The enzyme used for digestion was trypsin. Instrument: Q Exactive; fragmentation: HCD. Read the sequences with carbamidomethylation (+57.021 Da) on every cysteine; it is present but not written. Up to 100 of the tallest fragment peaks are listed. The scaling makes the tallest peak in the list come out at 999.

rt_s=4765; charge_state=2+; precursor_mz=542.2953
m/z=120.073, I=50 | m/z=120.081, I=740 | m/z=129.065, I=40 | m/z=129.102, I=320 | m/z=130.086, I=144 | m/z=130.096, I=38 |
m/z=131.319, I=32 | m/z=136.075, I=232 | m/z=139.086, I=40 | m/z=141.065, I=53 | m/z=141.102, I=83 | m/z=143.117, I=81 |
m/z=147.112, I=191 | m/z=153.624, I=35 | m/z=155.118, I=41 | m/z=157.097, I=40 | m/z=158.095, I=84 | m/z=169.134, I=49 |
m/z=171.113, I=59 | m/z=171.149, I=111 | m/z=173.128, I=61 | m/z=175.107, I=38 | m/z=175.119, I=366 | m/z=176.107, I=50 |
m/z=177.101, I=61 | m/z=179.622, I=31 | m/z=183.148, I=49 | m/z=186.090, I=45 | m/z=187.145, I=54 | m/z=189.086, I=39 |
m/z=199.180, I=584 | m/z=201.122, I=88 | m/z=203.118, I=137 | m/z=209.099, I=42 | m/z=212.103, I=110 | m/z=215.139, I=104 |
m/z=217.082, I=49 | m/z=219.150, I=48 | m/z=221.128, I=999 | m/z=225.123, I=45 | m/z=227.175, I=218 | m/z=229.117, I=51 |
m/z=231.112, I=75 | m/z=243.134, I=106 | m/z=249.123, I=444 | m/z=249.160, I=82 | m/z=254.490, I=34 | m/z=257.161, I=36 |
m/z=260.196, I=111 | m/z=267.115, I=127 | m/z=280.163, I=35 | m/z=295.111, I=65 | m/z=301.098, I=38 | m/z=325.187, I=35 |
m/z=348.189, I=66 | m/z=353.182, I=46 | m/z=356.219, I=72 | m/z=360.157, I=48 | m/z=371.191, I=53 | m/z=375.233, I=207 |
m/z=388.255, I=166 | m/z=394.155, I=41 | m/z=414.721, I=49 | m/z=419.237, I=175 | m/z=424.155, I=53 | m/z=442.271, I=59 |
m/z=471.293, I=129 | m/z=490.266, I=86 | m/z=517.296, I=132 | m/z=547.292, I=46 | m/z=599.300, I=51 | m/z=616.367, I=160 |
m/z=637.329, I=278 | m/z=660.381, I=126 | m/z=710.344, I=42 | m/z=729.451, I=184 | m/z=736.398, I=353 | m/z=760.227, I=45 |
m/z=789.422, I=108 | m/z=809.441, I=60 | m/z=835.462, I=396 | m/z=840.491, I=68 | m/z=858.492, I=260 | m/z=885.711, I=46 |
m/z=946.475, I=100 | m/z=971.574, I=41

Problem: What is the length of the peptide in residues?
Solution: Number of residues: 9.

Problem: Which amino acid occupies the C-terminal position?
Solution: R = arginine.

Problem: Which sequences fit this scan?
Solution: {"TFVVFDTVR": 0.99}

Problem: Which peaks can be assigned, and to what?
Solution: 175.119 = y1; 375.233 = y3; 490.266 = y4; 637.329 = y5; 736.398 = y6; 835.462 = y7; 249.123 = b2; 348.189 = b3; 158.095 = y1-NH3; 257.161 = y2-NH3; 231.112 = b2-H2O; 221.128 = a2; 120.081 = imm F
Probably co-isolated: IIEIVEGALK [z=2] - 147.112 = y1; 227.175 = b2; 260.196 = y2; 356.219 = b3; 388.255 = y4; 517.296 = y5; 616.367 = y6; 729.451 = y7; 858.492 = y8; 971.574 = y9